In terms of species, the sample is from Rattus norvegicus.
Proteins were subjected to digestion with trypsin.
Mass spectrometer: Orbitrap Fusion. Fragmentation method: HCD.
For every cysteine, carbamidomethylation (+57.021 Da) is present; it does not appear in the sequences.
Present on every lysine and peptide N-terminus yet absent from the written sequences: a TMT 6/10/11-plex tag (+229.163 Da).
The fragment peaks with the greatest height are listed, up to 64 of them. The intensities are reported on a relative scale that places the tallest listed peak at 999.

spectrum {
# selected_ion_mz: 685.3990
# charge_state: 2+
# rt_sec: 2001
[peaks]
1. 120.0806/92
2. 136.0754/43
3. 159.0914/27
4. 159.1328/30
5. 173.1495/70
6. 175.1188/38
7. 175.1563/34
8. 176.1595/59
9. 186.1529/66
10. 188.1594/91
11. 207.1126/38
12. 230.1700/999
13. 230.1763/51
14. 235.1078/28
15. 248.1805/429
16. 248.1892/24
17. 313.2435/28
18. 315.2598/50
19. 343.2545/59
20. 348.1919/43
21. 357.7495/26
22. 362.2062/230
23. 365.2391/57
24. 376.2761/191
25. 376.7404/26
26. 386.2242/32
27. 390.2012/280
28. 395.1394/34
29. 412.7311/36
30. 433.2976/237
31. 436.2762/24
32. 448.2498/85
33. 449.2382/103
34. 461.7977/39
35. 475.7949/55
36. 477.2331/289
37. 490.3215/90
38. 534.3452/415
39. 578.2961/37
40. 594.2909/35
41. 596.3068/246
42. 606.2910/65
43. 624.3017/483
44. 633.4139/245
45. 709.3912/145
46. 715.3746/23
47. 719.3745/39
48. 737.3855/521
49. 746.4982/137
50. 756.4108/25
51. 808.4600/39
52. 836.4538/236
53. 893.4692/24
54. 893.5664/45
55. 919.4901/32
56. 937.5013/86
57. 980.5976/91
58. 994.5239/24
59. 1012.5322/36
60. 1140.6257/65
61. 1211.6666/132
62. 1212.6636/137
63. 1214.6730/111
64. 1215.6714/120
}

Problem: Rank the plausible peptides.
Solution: CSFLVTGK
Confidence: secure

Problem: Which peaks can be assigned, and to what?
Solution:
120.0806: Imm-F
207.1126: SF-CO internal
230.1700: cleaved tag
235.1078: SF internal
348.1919: SFL internal
362.2062: a(1)+
365.2391: y(5)-NH3++
376.2761: y(1)+
390.2012: b(1)+
433.2976: y(2)+
449.2382: a(2)+
477.2331: b(2)+
534.3452: y(3)+
596.3068: a(3)+
606.2910: b(3)-H2O+
624.3017: b(3)+
633.4139: y(4)+
709.3912: a(4)+
719.3745: b(4)-H2O+
737.3855: b(4)+
746.4982: y(5)+
808.4600: a(5)+
836.4538: b(5)+
893.5664: y(6)+
919.4901: b(6)-H2O+
937.5013: b(6)+
980.5976: y(7)+
994.5239: b(7)+